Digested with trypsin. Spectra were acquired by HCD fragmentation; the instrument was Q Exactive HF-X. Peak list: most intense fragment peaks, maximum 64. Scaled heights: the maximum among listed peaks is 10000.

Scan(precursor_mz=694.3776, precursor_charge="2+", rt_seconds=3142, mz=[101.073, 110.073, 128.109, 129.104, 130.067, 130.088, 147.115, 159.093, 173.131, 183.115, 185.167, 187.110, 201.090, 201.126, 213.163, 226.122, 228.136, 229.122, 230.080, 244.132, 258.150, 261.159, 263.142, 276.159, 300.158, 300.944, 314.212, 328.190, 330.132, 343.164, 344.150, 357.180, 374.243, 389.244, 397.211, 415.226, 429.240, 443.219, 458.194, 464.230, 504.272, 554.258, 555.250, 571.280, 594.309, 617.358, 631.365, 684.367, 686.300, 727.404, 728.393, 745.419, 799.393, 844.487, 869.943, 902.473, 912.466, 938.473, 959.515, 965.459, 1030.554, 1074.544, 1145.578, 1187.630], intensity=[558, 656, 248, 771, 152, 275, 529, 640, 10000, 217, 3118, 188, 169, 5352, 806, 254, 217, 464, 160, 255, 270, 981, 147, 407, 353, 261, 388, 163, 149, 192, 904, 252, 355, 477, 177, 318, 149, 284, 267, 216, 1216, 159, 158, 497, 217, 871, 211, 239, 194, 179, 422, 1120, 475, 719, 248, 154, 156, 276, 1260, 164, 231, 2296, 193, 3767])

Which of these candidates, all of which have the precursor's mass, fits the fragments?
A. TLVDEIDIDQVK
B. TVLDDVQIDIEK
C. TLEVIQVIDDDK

Best fit: B

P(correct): 99%
Interpreted peaks: Imm-Q at 101.073; y1-H2O at 129.104; y1-NH3 at 130.088; y1 at 147.115; a2 at 173.131; b2-H2O at 183.115; int VL-CO at 185.167; b2 at 201.126; int VL at 213.163; int VQ at 228.136; int LD at 229.122; y2-H2O at 258.150; y2 at 276.159; b3 at 314.212; int VLD at 328.190; int DDV at 330.132; int DVQ at 343.164; int LDD at 344.150; int QID at 357.180; y3 at 389.244; b4 at 429.240; int VLDD at 443.219; int DDVQ at 458.194; y4 at 504.272; y5 at 617.358; y6-H2O at 727.404; y6-NH3 at 728.393; y6 at 745.419; y7 at 844.487; y8 at 959.515; y9 at 1074.544; y10 at 1187.630